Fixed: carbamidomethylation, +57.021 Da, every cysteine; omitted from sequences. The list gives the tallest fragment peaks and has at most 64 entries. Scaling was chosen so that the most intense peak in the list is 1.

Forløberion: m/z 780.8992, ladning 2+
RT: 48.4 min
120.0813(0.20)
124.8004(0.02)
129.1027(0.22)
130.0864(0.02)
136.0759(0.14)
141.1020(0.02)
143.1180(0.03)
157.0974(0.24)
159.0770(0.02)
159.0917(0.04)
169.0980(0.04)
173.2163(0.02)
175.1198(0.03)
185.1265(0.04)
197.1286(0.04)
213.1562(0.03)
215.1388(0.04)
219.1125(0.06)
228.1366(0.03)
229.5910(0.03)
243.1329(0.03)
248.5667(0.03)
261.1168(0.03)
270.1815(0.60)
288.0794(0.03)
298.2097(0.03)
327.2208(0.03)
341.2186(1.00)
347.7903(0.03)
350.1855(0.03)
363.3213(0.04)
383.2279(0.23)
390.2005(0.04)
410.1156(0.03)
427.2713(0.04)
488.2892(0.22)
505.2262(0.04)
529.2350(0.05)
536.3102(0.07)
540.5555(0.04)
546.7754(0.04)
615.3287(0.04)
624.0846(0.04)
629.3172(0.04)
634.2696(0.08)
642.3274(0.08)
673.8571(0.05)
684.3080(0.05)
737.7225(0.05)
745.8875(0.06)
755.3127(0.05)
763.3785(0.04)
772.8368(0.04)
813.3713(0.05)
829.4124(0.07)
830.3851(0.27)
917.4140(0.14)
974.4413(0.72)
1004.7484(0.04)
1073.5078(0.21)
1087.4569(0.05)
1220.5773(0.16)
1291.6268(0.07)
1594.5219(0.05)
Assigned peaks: 341.22 b3, 974.44 y9, 270.18 b2, 830.39 y7, 157.10 b1, 129.10 a1, 488.29 b4, 1073.51 y10, 120.08 imm. F, 1220.58 y11, 917.41 y8, 634.27 y5, 1291.63 y12, 219.11 AF internal, 813.37 y7-NH3, 390.20 y3, 505.23 y4, 197.13 PV internal, 185.13 IA internal, 130.09 y1-NH3
Likeliest peptide: (carb)-IIAFVGSPVEDNEK - 99%
Formula: C69H109N17O24
Error: +0.5 ppm
Bonds covered: 10 of 13
Stretches of unproven order: P8-V9, N12-K14

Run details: The sample was taken from Homo sapiens. Fragmentation = HCD.